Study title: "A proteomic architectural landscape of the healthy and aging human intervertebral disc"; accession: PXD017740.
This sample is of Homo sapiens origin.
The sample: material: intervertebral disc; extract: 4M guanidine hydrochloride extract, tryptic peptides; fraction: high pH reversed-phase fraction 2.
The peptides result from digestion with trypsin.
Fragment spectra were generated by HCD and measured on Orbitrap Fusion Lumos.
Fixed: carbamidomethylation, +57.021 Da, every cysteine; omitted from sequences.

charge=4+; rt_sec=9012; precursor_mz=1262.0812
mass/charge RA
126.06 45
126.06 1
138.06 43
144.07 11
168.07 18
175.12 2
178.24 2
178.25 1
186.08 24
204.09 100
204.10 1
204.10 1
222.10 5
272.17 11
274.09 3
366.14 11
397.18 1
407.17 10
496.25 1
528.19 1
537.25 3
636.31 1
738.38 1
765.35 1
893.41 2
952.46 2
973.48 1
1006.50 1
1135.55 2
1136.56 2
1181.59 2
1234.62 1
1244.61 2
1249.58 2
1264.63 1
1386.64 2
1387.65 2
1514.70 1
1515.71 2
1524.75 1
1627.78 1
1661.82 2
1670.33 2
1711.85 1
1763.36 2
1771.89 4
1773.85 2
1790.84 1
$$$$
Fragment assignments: 175.12 = y1, 537.25 = y5, 636.31 = y6, 765.35 = y7, 893.41 = y8, 1006.50 = y9, 1135.55 = y10, 1249.58 = y11, 1386.64 = y12, 1514.70 = y13, 1627.78 = y14, 1790.84 = y15, 952.46 = y16++, 496.25 = b5, 738.38 = b7, 138.06 = ox HexNAc fragment, 144.07 = ox HexNAc fragment, 168.07 = ox HexNAc-2H2O, 186.08 = ox HexNAc-H2O, 204.09 = ox HexNAc, 366.14 = ox HexHexNAc, 528.19 = ox Hex2HexNAc, 1181.59 = Y1+++, 1670.33 = Y0++, 1771.89 = Y1++, 397.18 = int(PNNA), 1136.56 = y10 iso1, 1387.65 = y12 iso1, 1515.71 = y13 iso1
Assignment: VPNNALEGLEN(+1704.63)LTALYLQHNEIQEVGSSMR as its M+1 isotope, probability 0.90
Mods: an N-glycan of composition HexNAc6Hex3 on N11; Formula: C209H339N47O94S; Intensity explained: 73%; Bond coverage: 15 of 29; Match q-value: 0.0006; Species: Homo sapiens